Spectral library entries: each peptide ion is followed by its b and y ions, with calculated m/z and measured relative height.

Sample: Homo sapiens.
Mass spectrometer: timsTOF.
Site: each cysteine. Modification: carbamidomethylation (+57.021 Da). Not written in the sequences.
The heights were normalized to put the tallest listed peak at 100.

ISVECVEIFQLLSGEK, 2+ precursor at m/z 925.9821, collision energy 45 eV
201.12 [100.0][b2] 420.21 [95.4][y4] 429.23 [92.4][b4] 533.29 [35.9][y5] 589.27 [63.4][b5] 646.38 [64.1][y6]
688.33 [26.7][b6] 774.44 [28.2][y7] 817.38 [34.4][b7] 921.50 [43.5][y8] 930.46 [71.8][b8] 1034.59 [43.5][y9]
1077.53 [49.6][b9] 1163.63 [20.6][y10] 1205.59 [28.2][b10] 1262.70 [34.4][y11]

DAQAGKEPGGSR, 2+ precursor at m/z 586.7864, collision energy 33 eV
315.13 [66.1][b3] 473.25 [19.4][y5] 602.29 [72.6][y6] 700.33 [38.7][b7] 730.38 [23.4][y7] 787.41 [100.0][y8]
858.44 [63.7][y9] 986.50 [34.7][y10]

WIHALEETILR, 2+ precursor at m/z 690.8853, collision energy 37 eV
437.23 [100.0][b3] 502.33 [14.1][y4] 508.27 [54.6][b4] 621.35 [40.5][b5] 631.38 [17.1][y5] 760.42 [11.2][y6]
873.50 [58.5][y7] 879.44 [31.2][b7] 944.54 [37.5][y8] 1081.60 [11.2][y9] 1194.68 [30.7][y10]

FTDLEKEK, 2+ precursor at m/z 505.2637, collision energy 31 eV
364.15 [56.2][b3] 404.25 [86.1][y3] 533.29 [21.2][y4] 646.38 [100.0][y5] 734.37 [29.2][b6] 761.40 [47.4][y6]
862.45 [56.9][y7]

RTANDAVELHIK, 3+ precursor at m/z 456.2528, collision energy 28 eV
329.19 [39.6][b3] 397.26 [32.8][y3] 443.24 [36.2][b4] 510.34 [38.5][y4] 558.26 [100.0][b5] 629.30 [42.5][b6]
639.38 [47.1][y5] 738.45 [10.3][y6]

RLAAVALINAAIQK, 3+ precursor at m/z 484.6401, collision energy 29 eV
275.17 [4.7][y2] 388.26 [35.2][y3] 412.27 [26.8][b4] 459.29 [29.1][y4] 497.31 [31.0][b10²⁺] 511.34 [65.2][b5]
530.33 [28.6][y5] 582.37 [52.6][b6] 644.37 [57.8][y6] 695.46 [100.0][b7] 757.46 [55.4][y7] 808.54 [40.8][b8]
870.54 [24.4][y8]

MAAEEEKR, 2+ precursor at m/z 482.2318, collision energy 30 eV
203.08 [38.4][b2] 274.12 [21.1][b3] 303.21 [27.3][y2] 432.26 [27.7][y3] 561.30 [67.1][y4] 661.25 [13.5][b6]
690.34 [35.3][y5] 761.38 [86.9][y6] 832.42 [100.0][y7]